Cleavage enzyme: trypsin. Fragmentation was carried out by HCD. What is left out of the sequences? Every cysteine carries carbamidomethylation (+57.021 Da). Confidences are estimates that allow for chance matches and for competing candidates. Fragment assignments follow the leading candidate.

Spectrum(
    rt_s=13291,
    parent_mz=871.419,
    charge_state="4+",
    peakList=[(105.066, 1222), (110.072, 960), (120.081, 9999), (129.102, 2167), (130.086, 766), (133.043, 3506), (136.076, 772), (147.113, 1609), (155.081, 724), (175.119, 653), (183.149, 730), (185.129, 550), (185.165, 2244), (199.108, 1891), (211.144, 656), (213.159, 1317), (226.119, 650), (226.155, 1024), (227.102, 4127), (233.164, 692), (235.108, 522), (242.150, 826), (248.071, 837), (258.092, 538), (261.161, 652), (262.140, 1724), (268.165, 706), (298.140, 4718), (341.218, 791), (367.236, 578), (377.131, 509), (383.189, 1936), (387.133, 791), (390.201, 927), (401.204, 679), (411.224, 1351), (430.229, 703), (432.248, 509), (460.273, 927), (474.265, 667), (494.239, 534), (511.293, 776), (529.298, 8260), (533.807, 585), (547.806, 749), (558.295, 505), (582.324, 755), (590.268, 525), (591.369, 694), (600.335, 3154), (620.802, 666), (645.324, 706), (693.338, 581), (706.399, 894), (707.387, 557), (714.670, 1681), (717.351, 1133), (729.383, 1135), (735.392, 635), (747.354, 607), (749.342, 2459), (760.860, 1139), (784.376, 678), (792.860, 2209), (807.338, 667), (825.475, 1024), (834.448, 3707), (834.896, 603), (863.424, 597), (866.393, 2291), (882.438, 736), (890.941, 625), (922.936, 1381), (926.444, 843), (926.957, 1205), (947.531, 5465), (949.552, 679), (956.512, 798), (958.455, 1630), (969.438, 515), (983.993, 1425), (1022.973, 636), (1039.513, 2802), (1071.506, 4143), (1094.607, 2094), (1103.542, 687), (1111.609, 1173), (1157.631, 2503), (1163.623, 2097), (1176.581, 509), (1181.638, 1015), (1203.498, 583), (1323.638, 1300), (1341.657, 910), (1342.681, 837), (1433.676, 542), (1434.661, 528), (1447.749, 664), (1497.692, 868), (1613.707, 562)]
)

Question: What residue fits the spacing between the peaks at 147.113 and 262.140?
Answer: With a residue mass of 115.027, aspartate (D) matches the gap of 115.027.

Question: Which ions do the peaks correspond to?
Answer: y1 (147.113), y2 (262.140), y4 (432.248), y5 (529.298), y6 (600.335), y7 (729.383), y9 (956.512), y10 (1103.542), y11^2 (620.802), y13 (1497.692), y13^2 (749.342), y14^2 (792.860), y15^2 (866.393), y16^2 (922.936), y17^2 (958.455), y18^2 (1022.973), y19^2 (1071.506), y19^3 (714.670), y24^3 (926.444), b2 (213.159), b3 (341.218), b5 (591.369), b6 (706.399), b7 (834.448), b8 (947.531), b8^2 (474.265), b9 (1094.607), b9^2 (547.806), b10 (1181.638), b11 (1341.657), b13^2 (784.376), y1-18 (129.102), y1-17 (130.086), y5-18 (511.293), y6-18 (582.324), y14-64^2 (760.860), y16-64^2 (890.941), b10-18 (1163.623), b11-18 (1323.638), b24-17^2 (1433.676), a2 (185.165), internal PG (155.081), internal AL (185.129), internal PE-28 (199.108), internal APG (226.119), internal PE (227.102), internal LF-28 (233.164), internal FS (235.108), internal IQ (242.150), internal SC (248.071), internal CP (258.092), internal LF (261.161), internal PGI (268.165), internal PEA (298.140), internal PGID (383.189), internal CPE (387.133), internal PEAL (411.224), internal QLHD (494.239), internal PEALF (558.295), internal PEALFS (645.324), imm. H (110.072), imm. F (120.081), imm. C(cam) (133.043)

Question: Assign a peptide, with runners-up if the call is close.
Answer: VIQLHDQLFSCPEALFSPCHM(ox)NLEAPGIDK (confident)

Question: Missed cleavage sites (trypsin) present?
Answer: No.

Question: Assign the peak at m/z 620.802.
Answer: At m/z 620.802: y11^2, corresponding to the last 11 residues (HMNLEAPGIDK), charge 2+.

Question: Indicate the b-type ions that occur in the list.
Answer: b2, b3, b5, b6, b7, b8, b9, b10, b11 and b13.

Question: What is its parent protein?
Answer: Actin-related protein T3 (ACTRT3, Q9BYD9), residues 244 to 273.